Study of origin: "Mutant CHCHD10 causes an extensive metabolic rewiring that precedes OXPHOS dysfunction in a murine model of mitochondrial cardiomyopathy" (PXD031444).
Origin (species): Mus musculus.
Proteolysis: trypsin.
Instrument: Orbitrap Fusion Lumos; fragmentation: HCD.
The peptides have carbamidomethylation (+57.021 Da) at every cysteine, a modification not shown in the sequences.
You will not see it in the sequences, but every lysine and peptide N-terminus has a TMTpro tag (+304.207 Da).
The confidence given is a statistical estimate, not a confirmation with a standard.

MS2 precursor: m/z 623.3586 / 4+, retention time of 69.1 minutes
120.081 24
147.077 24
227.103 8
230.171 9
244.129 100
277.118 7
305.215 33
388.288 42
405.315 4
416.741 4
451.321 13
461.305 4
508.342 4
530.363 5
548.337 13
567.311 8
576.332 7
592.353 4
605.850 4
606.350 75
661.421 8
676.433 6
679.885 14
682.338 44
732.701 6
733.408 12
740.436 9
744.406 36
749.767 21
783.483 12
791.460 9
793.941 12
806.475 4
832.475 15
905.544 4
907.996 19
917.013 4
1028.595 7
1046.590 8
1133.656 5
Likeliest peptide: FDDPKFEVIDKPQ
P(correct): 0.99
Modified residues: only the fixed ones
Elemental formula: C97[13C]21H183N19[15N]6O32
Calculated mass: 2489.3988 Da
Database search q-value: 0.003
Peptide ends: one end was not made by the enzyme
Residues the ladder does not order: F1-D2, P4-K5
Peak annotations:
120.081  F immonium
147.077  y1
227.103  y2-17
244.129  y2
277.118  int(FE)
305.215  tag ion
530.363  int(PK)
548.337  int(DK)
567.311  b2
606.350  b5^2
661.421  int(IDK)
676.433  y3
679.885  b6^2
682.338  b3
744.406  b7^2
749.767  b11^3
791.460  y4
793.941  b8^2
806.475  int(PKFE)
905.544  int(PKFEV)
907.996  b10^2